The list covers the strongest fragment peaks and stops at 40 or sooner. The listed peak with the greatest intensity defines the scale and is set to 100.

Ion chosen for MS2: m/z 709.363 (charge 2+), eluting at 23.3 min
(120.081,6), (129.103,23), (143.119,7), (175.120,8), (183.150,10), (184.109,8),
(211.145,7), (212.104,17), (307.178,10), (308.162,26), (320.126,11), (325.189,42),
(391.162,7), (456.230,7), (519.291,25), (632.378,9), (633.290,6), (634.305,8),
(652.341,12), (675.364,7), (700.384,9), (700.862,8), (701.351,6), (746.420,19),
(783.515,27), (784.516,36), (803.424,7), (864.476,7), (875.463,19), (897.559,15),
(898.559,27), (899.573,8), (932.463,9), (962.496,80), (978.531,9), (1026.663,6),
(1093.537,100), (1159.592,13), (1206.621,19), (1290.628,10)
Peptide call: NPIMSENISGLSR
Confidence: near certain
Modifications: none
Formula: C58H100N18O21S
Explained intensity: 60%
Backbone bonds with an ion: 9 of 12
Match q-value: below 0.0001
Protein: Adenylosuccinate lyase (DEACI_1631, A0A8S0W2T4)
Position in protein: 270-282
Measured neutral mass: 1416.711 Da
Stretches of unproven order: S9-S12
Annotated peaks: 175.120 = y(1), 519.291 = y(5), 632.378 = y(6), 746.420 = y(7), 875.463 = y(8), 962.496 = y(9), 1093.537 = y(10), 1206.621 = y(11), 652.341 = y(12)(2+), 212.104 = b(2), 325.189 = b(3), 456.230 = b(4), 307.178 = b(3)-18, 308.162 = b(3)-17, 184.109 = a(2), 183.150 = PI-28 internal, 211.145 = PI internal
Likely interfering peptide: KMNLEQWTVGGR (2+, m/z 709.87): 675.364 = y(6), 803.424 = y(7), 932.463 = y(8), 1159.592 = y(10), 1290.628 = y(11)

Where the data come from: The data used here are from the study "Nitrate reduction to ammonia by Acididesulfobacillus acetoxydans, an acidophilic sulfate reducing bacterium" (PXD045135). Organism(s): Acididesulfobacillus acetoxydans. Experimental condition: strain: DSM 29876; material: cells; medium: anoxic basal medium with glycerol and yeast extract; time: mid-exponential phase; treatment: nitrate as electron acceptor (20 mM nitrate). The peptides result from digestion with trypsin. Which instrument and fragmentation? Orbitrap Exploris 480 and HCD.